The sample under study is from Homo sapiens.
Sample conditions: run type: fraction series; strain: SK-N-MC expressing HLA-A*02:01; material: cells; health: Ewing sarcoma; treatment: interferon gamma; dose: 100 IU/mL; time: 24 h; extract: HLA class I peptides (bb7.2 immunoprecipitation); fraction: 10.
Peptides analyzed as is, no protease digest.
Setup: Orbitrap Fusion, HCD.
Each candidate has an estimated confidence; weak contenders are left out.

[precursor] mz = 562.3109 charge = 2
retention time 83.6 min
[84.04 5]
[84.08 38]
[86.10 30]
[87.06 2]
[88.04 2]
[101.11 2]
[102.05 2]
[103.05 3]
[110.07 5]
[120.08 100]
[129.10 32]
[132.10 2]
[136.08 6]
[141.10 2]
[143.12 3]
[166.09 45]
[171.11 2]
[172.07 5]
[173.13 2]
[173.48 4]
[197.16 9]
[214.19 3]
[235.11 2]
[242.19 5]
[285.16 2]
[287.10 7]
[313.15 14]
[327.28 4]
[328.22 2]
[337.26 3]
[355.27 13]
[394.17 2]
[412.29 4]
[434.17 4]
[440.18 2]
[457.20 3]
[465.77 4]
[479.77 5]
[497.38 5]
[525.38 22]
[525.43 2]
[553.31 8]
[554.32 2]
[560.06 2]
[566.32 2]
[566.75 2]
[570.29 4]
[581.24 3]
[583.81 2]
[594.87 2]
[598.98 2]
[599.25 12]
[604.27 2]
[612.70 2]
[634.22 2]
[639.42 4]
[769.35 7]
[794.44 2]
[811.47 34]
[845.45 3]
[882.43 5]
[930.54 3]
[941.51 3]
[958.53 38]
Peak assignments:
166.09,y1 +F
313.15,y2 +F
599.25,y5 +NGD
769.35,y7 +GI
882.43,y8 +I
242.19,b2 +KI
355.27,b3 +I
412.29,b4 +G
525.38,b5 +I
639.42,b6 +N
811.47,b8 +GD
958.53,b9 +F
479.77,b9^2+
581.24,y5-H2O
337.26,b3-H2O
794.44,b8-NH3
941.51,b9-NH3
101.11,a1
214.19,a2
327.28,a3
497.38,a5
930.54,a9
553.31,parent-H2O^2+
143.12,internal IG-CO
171.11,internal IG
172.07,internal NG
285.16,internal GIN
287.10,internal NGD
434.17,internal NGDF
84.08,imm K-NH3
86.10,imm L/I
87.06,imm N
88.04,imm D
120.08,imm F
Putative peptide: KIIGINGDFF
Est. probability: 99%
Mods: none
Molecular formula: C54H82N12O14
Theoretical neutral mass: 1122.6073 Da
Error: -0.1 ppm
Explained intensity: 79%
Bonds covered: 7 of 9
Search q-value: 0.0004
Protein match: T-complex protein 1 subunit alpha (TCP1, P17987)
Residues: 159-168
Organism: Homo sapiens
Neutral mass: 1122.607 Da